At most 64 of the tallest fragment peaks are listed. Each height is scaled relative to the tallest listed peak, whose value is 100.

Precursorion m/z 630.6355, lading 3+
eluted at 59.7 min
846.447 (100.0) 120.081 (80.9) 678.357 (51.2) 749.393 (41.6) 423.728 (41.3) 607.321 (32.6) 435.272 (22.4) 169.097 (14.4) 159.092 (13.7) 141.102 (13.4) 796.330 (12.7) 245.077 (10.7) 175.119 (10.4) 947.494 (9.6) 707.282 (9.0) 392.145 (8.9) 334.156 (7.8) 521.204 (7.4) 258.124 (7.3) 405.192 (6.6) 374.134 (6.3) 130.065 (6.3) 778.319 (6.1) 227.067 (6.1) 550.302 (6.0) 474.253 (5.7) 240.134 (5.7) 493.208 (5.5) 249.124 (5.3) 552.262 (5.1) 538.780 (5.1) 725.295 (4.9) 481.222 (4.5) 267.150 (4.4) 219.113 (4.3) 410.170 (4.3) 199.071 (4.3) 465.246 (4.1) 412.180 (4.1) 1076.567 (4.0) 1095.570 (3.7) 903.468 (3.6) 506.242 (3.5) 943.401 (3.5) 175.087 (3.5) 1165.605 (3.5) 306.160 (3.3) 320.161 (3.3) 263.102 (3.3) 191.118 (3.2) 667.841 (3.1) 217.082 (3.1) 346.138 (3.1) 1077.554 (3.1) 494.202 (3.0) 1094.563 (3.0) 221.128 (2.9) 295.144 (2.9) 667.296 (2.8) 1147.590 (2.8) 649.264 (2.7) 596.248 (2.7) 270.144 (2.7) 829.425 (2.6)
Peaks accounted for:
120.08 F immonium
141.10 int PA-CO
159.09 W immonium
169.10 int PA
175.12 y1
191.12 int AF-CO
217.08 a2
219.11 int AF
221.13 int FT-CO
227.07 b2-H2O
240.13 int PAA
245.08 b2
249.12 int FT
258.12 int WA
263.10 int DF
267.15 int FF-CO
270.14 int TPA
295.14 int FF
306.16 int FW-CO
320.16 int AFT
334.16 int FW
374.13 b3-H2O
392.15 b3
405.19 int FWA
410.17 int DFF
412.18 int PAAGD
423.73 y8++
435.27 y3
465.25 y9-H2O++
474.25 y9++
481.22 int FFW
506.24 int WAFT
521.20 b4-H2O
538.78 y10-H2O++
550.30 y4
552.26 int FFWA
596.25 int DFFW
607.32 y5
678.36 y6
707.28 b5-H2O
725.30 b5
749.39 y7
778.32 b6-H2O
796.33 b6
829.43 y8-NH3
846.45 y8
943.40 b7
947.49 y9
1094.56 y10
1095.57 y10 isotope
1147.59 y11-H2O
1165.61 y11
Proposed sequence: EDFFWAFTPAAGDFIR - very strong
Modifications: none | Elemental formula: C92H120N20O24 | Calculated mass: 1888.8784 Da | Precursor error: +3.3 ppm | Source protein: Alpha-1,3-mannosyl-glycoprotein 4-beta-N-acetylglucosaminyltransferase B (MGAT4B, Q9UQ53) | Taxon: Homo sapiens | Precursor neutral mass: 1888.885 Da

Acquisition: Sample species: Homo sapiens. The peptides come from proteins digested with trypsin. Fragmentation: HCD.